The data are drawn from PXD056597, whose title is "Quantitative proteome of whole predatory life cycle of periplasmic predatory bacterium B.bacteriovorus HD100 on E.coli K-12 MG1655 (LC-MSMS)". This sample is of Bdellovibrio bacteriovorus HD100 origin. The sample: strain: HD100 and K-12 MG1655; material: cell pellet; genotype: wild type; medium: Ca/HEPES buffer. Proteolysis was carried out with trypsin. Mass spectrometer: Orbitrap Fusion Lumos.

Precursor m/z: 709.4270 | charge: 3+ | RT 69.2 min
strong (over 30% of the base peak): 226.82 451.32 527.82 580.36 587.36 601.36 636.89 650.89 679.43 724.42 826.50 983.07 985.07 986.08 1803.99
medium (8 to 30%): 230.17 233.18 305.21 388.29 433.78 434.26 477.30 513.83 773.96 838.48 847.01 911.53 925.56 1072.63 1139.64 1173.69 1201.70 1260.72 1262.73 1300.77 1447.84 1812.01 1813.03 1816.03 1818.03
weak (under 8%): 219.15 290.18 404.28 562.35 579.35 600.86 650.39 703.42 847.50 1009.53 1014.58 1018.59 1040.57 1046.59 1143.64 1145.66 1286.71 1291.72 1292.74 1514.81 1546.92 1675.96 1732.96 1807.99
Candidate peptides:
1. (tmtpro)-EK(tmtpro)STFVFVEK(tmtpro) [0.99]
Elemental formula: C81[13C]21H163N15[15N]6O26
Calculated mass: 2125.2605 Da
Precursor mass error: -0.6 ppm
Explained intensity: 52%
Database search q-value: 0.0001
From protein: EF-hand domain-containing protein (Bd2723, Q6MJP7)
Residues: 357-366
Species: Bdellovibrio bacteriovorus
Order taken from the database: none
Assignments: y1 451.32, y2 580.36, y3 679.43, y4 826.50, y5 925.56, y6 1072.63, y7 1173.69, y8 1260.72, y9²⁺ 847.01, b1 434.26, b2²⁺ 433.78, b3²⁺ 477.30, b4²⁺ 527.82, b5 1201.70, b5²⁺ 601.36, b6 1300.77, b6²⁺ 650.89, b7 1447.84, b7²⁺ 724.42, b8 1546.92, b8²⁺ 773.96, b9 1675.96, b9²⁺ 838.48, y2-H2O 562.35, p-H2O³⁺ 703.42, whole tag 305.21